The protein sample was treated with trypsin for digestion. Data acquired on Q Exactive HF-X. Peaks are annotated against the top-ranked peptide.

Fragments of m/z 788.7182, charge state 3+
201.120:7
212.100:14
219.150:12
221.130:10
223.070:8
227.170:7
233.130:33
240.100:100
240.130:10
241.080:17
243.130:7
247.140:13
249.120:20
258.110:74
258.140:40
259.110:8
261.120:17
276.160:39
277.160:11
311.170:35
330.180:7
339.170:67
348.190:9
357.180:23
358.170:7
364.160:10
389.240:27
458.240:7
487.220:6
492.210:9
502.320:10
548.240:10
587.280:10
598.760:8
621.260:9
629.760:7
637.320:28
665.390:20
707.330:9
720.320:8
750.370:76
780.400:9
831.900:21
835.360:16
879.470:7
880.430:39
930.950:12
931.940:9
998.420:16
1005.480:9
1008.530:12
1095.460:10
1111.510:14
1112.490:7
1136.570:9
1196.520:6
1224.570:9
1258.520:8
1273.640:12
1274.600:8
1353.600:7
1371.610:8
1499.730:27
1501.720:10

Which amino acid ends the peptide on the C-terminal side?
The residue is lysine (K).

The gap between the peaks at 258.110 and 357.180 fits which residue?
Here the gap is 99.070, a match for valine (V) with its residue mass of 99.068.

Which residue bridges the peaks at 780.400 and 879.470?
For a gap of 99.070, the match is valine (V), with residue mass 99.068.

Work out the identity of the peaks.
| m/z | ion |
|---|---|
| 276.160 | y(2)+ |
| 389.240 | y(3)+ |
| 502.320 | y(4)+ |
| 665.390 | y(5)+ |
| 780.400 | y(6)+ |
| 879.470 | y(7)+ |
| 1008.530 | y(8)+ |
| 1136.570 | y(9)+ |
| 1273.640 | y(10)+ |
| 637.320 | y(10)++ |
| 1499.730 | y(12)+ |
| 750.370 | y(12)++ |
| 831.900 | y(13)++ |
| 880.430 | y(14)++ |
| 930.950 | y(15)++ |
| 258.110 | b(2)+ |
| 357.180 | b(3)+ |
| 258.140 | y(2)-H2O+ |
| 240.100 | b(2)-H2O+ |
| 241.080 | b(2)-NH3+ |
| 339.170 | b(3)-H2O+ |
| 487.220 | b(4)-NH3+ |
| 587.280 | b(5)-H2O+ |
| 233.130 | internal PY-CO |
| 261.120 | internal PY |
| 330.180 | internal VFT-H2O |
| 348.190 | internal VFT |
| 364.160 | internal PEH |
| 621.260 | internal PEHQE |

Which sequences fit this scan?
EQVFTPYPEHQEVDYLIEK [99%]

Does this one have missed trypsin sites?
Missed cleavages: none.

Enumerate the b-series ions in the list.
b2 and b3.